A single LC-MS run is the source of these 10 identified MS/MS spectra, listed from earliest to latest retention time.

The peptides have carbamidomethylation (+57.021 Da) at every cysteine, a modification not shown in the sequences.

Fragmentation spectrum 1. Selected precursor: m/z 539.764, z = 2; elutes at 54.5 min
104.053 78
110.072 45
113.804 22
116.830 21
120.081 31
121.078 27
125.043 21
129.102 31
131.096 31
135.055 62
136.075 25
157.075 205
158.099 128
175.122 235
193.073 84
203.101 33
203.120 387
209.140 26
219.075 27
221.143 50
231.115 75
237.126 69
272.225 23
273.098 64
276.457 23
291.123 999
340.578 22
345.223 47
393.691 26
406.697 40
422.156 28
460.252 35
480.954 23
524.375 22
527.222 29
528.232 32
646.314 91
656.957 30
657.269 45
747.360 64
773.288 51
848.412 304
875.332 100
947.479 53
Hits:
* MVTTGEDVAR [confident, 99%]
Matched intensity: 35%
Ions assigned: 104.053 -> Imm-M, 175.122 -> y1, 203.120 -> a2, 231.115 -> b2, 345.223 -> y3, 460.252 -> y4, 646.314 -> y6, 747.360 -> y7, 848.412 -> y8, 947.479 -> y9

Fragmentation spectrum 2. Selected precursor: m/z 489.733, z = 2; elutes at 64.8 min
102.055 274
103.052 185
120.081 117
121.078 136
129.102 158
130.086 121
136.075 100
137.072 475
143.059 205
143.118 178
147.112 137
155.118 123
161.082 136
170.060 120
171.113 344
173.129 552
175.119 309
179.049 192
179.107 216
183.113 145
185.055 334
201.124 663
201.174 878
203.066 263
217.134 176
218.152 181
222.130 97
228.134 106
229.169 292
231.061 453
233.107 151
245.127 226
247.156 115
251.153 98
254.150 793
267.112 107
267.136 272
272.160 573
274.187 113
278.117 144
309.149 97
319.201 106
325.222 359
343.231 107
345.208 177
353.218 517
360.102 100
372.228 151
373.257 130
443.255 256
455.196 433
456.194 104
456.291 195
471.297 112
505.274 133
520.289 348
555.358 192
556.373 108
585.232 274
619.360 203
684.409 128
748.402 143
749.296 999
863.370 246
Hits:
* DDEVM(+15.99)VVR [fairly confident, 90%]
Matched intensity: 18%
Ions assigned: 102.055 -> Imm-E, 175.119 -> y1, 203.066 -> a2, 231.061 -> b2, 274.187 -> y2, 360.102 -> b3, 373.257 -> y3, 456.291 -> y4-CH4SO, 520.289 -> y4, 555.358 -> y5-CH4SO, 619.360 -> y5, 684.409 -> y6-CH4SO, 748.402 -> y6

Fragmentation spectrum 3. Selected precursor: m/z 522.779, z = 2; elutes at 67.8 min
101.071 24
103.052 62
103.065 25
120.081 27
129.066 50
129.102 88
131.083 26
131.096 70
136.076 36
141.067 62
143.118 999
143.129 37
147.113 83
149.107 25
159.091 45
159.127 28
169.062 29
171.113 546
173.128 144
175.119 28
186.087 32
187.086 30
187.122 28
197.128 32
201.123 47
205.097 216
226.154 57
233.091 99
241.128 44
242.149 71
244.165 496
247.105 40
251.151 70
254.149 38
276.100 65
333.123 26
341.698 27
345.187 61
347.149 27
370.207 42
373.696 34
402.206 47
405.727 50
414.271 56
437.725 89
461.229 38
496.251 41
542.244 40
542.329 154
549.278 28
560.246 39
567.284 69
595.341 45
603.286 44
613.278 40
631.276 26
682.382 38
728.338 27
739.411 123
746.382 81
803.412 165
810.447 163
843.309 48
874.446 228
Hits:
* GIAGGM(+15.99)GAGLPK [confident, 99%]
Matched intensity: 73%
Ions assigned: 101.071 -> int(AG-CO), 129.066 -> int(AG), 129.102 -> y1-H2O, 143.118 -> a2, 147.113 -> y1, 171.113 -> b2, 186.087 -> int(AGG), 226.154 -> y2-H2O, 242.149 -> b3, 244.165 -> y2, 276.100 -> int(M(+15.99)GA), 333.123 -> int(AGGM(+15.99)), 341.698 -> y8-CH4SO++, 345.187 -> y7++, 370.207 -> y9-CH4SO++, 373.696 -> y8++, 402.206 -> y9++, 405.727 -> y10-CH4SO++, 414.271 -> y4, 437.725 -> y10++, 496.251 -> b7-CH4SO, 542.244 -> b7-H2O, 542.329 -> y6, 560.246 -> b7, 567.284 -> b8-CH4SO, 613.278 -> b8-H2O, 631.276 -> b8, 682.382 -> y8-CH4SO, 739.411 -> y9-CH4SO, 746.382 -> y8, 803.412 -> y9, 810.447 -> y10-CH4SO, 874.446 -> y10

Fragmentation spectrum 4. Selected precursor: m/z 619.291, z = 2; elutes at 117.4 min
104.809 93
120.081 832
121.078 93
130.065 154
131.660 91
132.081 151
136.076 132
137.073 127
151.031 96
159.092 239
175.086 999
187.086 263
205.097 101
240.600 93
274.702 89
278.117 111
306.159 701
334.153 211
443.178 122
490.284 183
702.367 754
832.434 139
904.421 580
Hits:
* FWSDPDTEIK [fairly confident, 90%]
Matched intensity: 57%
Ions assigned: 120.081 -> Imm-F, 159.092 -> Imm-W, 306.159 -> a2, 334.153 -> b2, 443.178 -> int(PDTE), 490.284 -> y4, 702.367 -> y6, 904.421 -> y8

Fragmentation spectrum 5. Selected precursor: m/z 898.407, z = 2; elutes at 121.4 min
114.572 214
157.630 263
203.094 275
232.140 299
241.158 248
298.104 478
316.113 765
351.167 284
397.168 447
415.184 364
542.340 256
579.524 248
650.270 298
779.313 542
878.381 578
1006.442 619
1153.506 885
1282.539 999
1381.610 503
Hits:
* EGEVVEFQVESSEDGR [confident, 99%]
Matched intensity: 79%
Ions assigned: 232.140 -> y2, 298.104 -> b3-H2O, 316.113 -> b3, 397.168 -> b4-H2O, 415.184 -> b4, 650.270 -> y6, 779.313 -> y7, 878.381 -> y8, 1006.442 -> y9, 1153.506 -> y10, 1282.539 -> y11, 1381.610 -> y12

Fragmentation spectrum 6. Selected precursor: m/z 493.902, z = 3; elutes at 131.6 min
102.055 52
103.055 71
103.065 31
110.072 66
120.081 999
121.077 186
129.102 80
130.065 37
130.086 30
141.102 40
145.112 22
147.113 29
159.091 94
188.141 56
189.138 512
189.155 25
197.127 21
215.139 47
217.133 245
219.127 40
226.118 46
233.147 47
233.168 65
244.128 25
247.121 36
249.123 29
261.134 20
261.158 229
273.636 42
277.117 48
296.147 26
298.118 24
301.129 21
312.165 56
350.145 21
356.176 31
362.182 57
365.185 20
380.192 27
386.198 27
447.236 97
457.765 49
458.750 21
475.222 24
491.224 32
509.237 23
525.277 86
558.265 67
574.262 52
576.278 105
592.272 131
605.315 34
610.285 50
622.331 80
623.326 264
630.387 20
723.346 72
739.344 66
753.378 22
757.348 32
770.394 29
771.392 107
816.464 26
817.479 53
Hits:
* ELHETFFEWNK [confident, 99%]
Matched intensity: 49%
Ions assigned: 102.055 -> a1, 110.072 -> Imm-H, 120.081 -> Imm-F, 129.102 -> y1-H2O, 130.086 -> y1-NH3, 147.113 -> y1, 159.091 -> Imm-W, 215.139 -> a2, 244.128 -> y2-NH3, 249.123 -> int(TF), 261.158 -> y2, 277.117 -> int(FE), 301.129 -> int(WN), 362.182 -> y5++, 380.192 -> b3, 447.236 -> y3, 491.224 -> b4-H2O, 509.237 -> b4, 558.265 -> y4-H2O, 576.278 -> y4, 592.272 -> b5-H2O, 610.285 -> b5, 723.346 -> y5, 739.344 -> b6-H2O, 757.348 -> b6

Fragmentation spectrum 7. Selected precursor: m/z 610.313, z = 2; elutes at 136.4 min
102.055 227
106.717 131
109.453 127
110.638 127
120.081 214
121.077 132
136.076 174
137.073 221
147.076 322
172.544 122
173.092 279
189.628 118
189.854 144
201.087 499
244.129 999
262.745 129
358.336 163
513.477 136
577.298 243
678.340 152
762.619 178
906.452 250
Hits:
* AELDLTPEFGK [fairly confident, 90%]
Matched intensity: 37%
Ions assigned: 102.055 -> Imm-E, 120.081 -> Imm-F, 173.092 -> a2, 201.087 -> b2, 577.298 -> y5, 678.340 -> y6, 906.452 -> y8

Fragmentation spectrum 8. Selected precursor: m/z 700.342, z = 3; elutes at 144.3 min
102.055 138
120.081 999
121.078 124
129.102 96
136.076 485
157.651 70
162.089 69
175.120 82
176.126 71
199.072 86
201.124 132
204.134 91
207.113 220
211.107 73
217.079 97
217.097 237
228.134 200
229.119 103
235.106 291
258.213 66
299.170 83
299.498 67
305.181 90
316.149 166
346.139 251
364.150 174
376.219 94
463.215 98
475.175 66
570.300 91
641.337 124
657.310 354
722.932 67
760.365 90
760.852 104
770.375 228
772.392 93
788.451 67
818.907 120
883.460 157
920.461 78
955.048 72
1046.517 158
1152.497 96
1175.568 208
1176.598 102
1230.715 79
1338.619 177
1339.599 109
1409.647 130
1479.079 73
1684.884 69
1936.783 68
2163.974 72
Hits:
* FSEVVQAYEYLEAGHATGK [confident, 99%]
Matched intensity: 74%
Ions assigned: 102.055 -> Imm-E, 120.081 -> Imm-F, 129.102 -> y1-H2O, 136.076 -> Imm-Y, 199.072 -> int(SE-H2O), 201.124 -> int(EV-CO), 204.134 -> y2, 207.113 -> a2, 211.107 -> int(EV-H2O), 217.079 -> int(SE), 217.097 -> b2-H2O, 228.134 -> int(VQ), 229.119 -> int(EV), 235.106 -> b2, 299.170 -> int(VQA), 305.181 -> y3, 316.149 -> int(SEV), 346.139 -> b3-H2O, 364.150 -> b3, 376.219 -> y4, 463.215 -> b4, 570.300 -> y6, 641.337 -> y7, 760.365 -> y14-H2O++, 760.852 -> y14-NH3++, 770.375 -> y8, 818.907 -> y15++, 883.460 -> y9, 1046.517 -> y10, 1175.568 -> y11, 1338.619 -> y12, 1409.647 -> y13

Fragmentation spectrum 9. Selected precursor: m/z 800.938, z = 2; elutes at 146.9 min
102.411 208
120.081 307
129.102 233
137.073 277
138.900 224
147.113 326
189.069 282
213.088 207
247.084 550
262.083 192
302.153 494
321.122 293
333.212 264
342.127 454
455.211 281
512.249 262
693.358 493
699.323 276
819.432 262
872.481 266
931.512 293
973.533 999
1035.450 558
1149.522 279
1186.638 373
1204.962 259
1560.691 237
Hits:
* MGLLNVTSGANPISVK [fairly confident, 90%]
Matched intensity: 38%
Ions assigned: 129.102 -> y1-H2O, 147.113 -> y1, 189.069 -> b2, 302.153 -> b3, 333.212 -> y3, 512.249 -> b5-NH3, 872.481 -> y9, 973.533 -> y10, 1186.638 -> y12

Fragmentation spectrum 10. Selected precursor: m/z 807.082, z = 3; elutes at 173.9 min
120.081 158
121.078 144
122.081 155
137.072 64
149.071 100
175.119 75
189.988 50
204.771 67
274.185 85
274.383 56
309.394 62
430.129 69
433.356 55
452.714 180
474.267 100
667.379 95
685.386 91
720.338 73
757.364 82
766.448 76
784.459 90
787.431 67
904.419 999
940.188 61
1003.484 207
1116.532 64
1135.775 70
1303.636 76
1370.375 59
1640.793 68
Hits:
* LGSQVTVVEFGDAIVPSMDAEVR [fairly confident, 90%]
Matched intensity: 66%
Ions assigned: 120.081 -> Imm-F, 175.119 -> y1, 274.185 -> y2, 452.714 -> y8++, 474.267 -> y4, 667.379 -> b7-H2O, 685.386 -> b7, 720.338 -> y6, 766.448 -> b8-H2O, 784.459 -> b8, 904.419 -> y8, 1003.484 -> y9, 1116.532 -> y21-NH3++, 1303.636 -> b13

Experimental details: The sample is from Physcomitrium patens. 15N metabolic labelling of protonema, mill homogenisation, SDS extraction, FASP tryptic digestion; nanoLC C18 50 cm gradient on Q Exactive Plus, positive mode, top-12 HCD data-dependent acquisition. Protein cleavage by trypsin. Fragmentation method: HCD.